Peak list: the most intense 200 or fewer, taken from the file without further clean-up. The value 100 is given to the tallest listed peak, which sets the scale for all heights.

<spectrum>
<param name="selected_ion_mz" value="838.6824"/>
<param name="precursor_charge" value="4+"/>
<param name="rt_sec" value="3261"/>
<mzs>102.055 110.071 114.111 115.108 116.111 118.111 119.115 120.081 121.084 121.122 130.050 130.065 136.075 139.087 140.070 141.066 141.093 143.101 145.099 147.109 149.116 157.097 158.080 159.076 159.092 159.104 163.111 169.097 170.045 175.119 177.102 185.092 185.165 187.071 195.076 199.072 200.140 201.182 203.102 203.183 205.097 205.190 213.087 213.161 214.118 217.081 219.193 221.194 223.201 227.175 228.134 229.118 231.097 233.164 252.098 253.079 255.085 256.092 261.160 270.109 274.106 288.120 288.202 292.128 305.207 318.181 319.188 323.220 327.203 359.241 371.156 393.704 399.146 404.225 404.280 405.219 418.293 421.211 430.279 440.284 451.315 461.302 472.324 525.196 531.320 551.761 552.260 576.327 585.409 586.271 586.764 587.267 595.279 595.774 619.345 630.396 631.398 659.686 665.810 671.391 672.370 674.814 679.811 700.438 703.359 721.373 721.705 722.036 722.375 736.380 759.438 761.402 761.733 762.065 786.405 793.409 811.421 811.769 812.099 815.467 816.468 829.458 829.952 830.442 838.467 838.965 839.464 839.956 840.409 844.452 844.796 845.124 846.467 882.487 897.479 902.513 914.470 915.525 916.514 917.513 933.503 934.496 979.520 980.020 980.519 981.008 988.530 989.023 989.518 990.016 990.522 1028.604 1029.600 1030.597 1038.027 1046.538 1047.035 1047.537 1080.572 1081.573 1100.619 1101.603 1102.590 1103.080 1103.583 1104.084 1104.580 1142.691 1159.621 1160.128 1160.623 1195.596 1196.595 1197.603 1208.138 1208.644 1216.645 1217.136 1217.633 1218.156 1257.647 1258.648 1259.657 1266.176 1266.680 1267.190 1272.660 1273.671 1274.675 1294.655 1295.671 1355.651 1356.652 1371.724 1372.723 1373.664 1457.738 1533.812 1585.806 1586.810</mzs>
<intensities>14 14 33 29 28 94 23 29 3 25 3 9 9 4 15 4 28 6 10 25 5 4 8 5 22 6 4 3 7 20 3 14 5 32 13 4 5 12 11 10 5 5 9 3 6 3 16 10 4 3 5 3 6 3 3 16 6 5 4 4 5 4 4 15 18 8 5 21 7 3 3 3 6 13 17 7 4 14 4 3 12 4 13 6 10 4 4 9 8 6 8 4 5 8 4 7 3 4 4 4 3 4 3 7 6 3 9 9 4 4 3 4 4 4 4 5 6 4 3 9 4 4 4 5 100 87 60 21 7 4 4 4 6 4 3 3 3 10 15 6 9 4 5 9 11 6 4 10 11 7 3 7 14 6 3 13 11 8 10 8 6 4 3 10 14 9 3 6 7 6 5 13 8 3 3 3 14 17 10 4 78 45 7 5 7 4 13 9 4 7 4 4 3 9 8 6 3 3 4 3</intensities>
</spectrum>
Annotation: 102.055 (imm E) | 110.071 (imm H) | 114.111 (reporter) | 115.108 (reporter) | 116.111 (reporter) | 118.111 (reporter) | 119.115 (reporter) | 121.122 (reporter) | 175.119 (y1) | 288.202 (y2) | 359.241 (y3) | 430.279 (y4) | 531.320 (y5) | 630.396 (y6) | 631.398 (y6 isotope) | 703.359 (b4-H2O) | 721.373 (b4) | 759.438 (y7) | 793.409 (y15++) | 846.467 (y8) | 933.503 (y9) | 1080.572 (y10) | 1081.573 (y10 isotope) | 1195.596 (y11) | 1196.595 (y11 isotope) | 1197.603 (y11 2nd isotope) | 1272.660 (y24++) | 1294.655 (y12) | 1585.806 (y15) | 1586.810 (y15 isotope)
Rank 1: (+304.21)-ETGESGFLVNLIDSPGHVDFSSEVTAALR
ID confidence: 0.90
PTMs: an iTRAQ 8-plex tag on the N-terminus
Theoretical neutral mass: 3350.6937 Da
Precursor mass error: +2.0 ppm
Neutral mass: 3350.700 Da
Order taken from the database: E1-E4, G6-S14, P15-H17

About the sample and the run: The specimen is from Penaeus vannamei. Experimental condition: material: hepatopancreas; treatment: white spot syndrome virus infection; time: 12 h post infection. Proteins were digested with trypsin. Run on Q Exactive HF.